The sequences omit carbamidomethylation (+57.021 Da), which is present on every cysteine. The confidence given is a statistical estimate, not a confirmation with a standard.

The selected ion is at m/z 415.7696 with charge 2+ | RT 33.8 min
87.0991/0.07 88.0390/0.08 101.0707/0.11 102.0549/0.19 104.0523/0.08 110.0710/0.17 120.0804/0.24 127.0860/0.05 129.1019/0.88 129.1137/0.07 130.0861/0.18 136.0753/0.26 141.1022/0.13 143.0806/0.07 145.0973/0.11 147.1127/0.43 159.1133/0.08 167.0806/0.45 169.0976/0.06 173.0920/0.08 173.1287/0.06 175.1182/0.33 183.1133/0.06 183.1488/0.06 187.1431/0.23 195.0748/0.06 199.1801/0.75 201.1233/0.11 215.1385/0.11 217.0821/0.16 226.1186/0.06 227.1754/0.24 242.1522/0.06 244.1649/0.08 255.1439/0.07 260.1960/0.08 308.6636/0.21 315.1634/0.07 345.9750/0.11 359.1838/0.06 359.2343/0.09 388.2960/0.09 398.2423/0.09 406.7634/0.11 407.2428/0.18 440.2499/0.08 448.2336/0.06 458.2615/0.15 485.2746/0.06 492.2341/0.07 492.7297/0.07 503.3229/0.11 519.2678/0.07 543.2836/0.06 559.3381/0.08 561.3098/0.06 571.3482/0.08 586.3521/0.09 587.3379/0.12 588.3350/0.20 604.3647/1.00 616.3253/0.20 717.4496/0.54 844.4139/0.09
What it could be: {"ILTDKLK": 0.99}
PTMs: none; Formula: C38H71N9O11; Share of listed intensity explained: 48%; Bond coverage: 6 of 6; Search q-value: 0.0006; Residues whose order the peaks leave open: none
Explained peaks:
88.0390: imm. D
129.1019: y1-H2O
130.0861: y1-NH3
147.1127: y1
199.1801: a2
227.1754: b2
260.1960: y2
359.2343: y6++
388.2960: y3
406.7634: parent-H2O++
458.2615: internal LTDK
503.3229: y4
571.3482: b5
586.3521: y5-H2O
587.3379: y5-NH3
604.3647: y5
717.4496: y6

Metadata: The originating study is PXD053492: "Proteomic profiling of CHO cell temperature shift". The sample was sourced from Cricetulus griseus. The sample: strain: CHO-K1 (monoclonal antibody producing); material: cells; medium: SFM-II; treatment: 37 °C (no shift). Cleaved with trypsin. The mass spectrometer used was Orbitrap Eclipse, with HCD as the fragmentation method.